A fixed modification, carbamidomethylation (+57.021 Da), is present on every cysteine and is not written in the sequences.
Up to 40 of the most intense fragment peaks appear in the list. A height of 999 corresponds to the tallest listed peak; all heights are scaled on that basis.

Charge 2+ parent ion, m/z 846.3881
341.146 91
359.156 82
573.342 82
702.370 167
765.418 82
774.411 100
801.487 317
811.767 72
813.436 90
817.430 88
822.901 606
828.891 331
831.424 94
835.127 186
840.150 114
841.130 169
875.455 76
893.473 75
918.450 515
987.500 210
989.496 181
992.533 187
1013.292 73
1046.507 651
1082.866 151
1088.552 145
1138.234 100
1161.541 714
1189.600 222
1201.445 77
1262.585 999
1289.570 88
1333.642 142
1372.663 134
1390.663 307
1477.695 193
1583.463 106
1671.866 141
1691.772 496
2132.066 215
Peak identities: 341.146 (b4-H2O); 359.156 (b4); 573.342 (y5); 702.370 (y6); 831.424 (y7); 918.450 (y8); 989.496 (y9); 1046.507 (y10); 1161.541 (y11); 1262.585 (y12); 1289.570 (b14); 1333.642 (y13); 1390.663 (y14); 1477.695 (y15); 1691.772 (precursor)
Top candidate: [Acetyl]-ATSGATDGASEEAVLDR
P(correct): 99%
Chemical formula: C67H110N20O31
Cleavages seen: 12 of 16
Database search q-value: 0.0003
Protein: Uncharacterized protein (PHYPA_001274, A0A2K1L9Z8)
Taxon: Physcomitrium patens
Order taken from the database: A1-T2, A13-V14, L15-R17

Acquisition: Sampled organism(s): Physcomitrium patens. Proteins were cut into peptides with trypsin. The instrument was LTQ Orbitrap Velos.